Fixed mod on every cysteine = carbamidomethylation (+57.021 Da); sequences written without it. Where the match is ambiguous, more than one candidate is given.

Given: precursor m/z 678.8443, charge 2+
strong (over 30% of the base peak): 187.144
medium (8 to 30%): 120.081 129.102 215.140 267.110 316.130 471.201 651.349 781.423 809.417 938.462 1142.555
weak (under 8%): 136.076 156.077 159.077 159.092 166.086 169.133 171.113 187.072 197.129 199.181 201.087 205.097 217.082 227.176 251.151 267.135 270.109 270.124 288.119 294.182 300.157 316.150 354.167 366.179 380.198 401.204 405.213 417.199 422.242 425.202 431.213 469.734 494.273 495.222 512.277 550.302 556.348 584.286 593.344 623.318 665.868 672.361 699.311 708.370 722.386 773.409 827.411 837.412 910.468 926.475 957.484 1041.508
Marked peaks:
- y1, 205.097
- y3, 471.201
- y4, 584.286
- y5, 699.311
- y6, 827.411
- y7, 926.475
- y8, 1041.508
- y9, 1142.555
- b2, 215.140
- b4, 431.213
- b7, 773.409
- b9(2+), 512.277
- y2-18, 316.130
- b2-18, 197.129
- a2, 187.144
- internal TD, 217.082
- internal LH, 251.151
- internal HE, 267.110
- internal TDV, 316.150
- internal DLH, 366.179
- internal KDLH, 494.273
- internal DLHE, 495.222
- immonium W, 159.092
Peptide: TITDVKDLHEW (99%)
Mass error: +1.4 ppm | Matched intensity: 55% | Cleavages seen: 9 of 10 | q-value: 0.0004 | From protein: tRNA (guanine-N(7)-)-methyltransferase (metl-1, Q23126) | Position in protein: 188-198

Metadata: The sample was prepared from Caenorhabditis elegans. The sample: strain: syp-4::ha(ie29); gfp::cosa-1(meIs8); genotype: HA-tagged SYP-4, GFP-tagged COSA-1; material: meiotic nuclei from germline; time: young adult (48 hours after L1); medium: peptone-enriched nematode growth medium with E. coli OP50; treatment: bait: anti-HA antibody (SYP-4::HA); extract: anti-HA immunoprecipitation, in-gel digestion. Digested with chymotrypsin.